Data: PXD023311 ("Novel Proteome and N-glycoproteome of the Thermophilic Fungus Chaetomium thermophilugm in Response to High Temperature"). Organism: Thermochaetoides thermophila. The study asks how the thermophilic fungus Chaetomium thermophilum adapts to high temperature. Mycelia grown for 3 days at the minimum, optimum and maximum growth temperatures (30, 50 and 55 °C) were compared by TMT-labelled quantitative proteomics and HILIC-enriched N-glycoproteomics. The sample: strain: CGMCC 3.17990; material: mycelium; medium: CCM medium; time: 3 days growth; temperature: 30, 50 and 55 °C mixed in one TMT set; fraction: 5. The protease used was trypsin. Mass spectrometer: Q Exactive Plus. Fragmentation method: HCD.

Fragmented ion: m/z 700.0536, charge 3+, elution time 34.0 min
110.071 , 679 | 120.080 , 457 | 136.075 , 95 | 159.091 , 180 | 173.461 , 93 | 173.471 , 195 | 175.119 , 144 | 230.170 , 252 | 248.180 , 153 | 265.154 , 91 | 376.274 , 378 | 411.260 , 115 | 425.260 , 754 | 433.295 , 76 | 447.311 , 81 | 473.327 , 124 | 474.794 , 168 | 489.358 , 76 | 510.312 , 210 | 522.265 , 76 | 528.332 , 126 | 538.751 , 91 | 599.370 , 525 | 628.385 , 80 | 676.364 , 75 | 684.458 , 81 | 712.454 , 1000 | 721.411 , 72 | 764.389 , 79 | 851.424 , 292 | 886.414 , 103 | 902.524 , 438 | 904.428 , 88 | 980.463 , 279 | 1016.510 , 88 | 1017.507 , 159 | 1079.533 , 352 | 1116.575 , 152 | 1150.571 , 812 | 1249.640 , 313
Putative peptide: [+229.1629]-VQAAIHVAVESLEFAER (99%)
PTMs: a TMT 6/10/11-plex tag on the N-terminus; Elemental formula: C91[13C]4H153N24[15N]O28; Error: -1.5 ppm; Intensity explained: 69%; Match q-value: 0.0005; Source protein: Uncharacterized protein (CTHT_0050290, G0SCU9); Position in protein: 452-468; Organism: Chaetomium thermophilum
Fragment annotation: y1 175.12, y4 522.27, y6 764.39, y7 851.42, y8 980.46, y9 1079.53, y10 1150.57, y11 1249.64, b3 528.33, b4 599.37, b5 712.45, b6²⁺ 425.26, b7²⁺ 474.79, b8²⁺ 510.31, a5 684.46, imm(H) 110.07, imm(F) 120.08, tag ion 230.17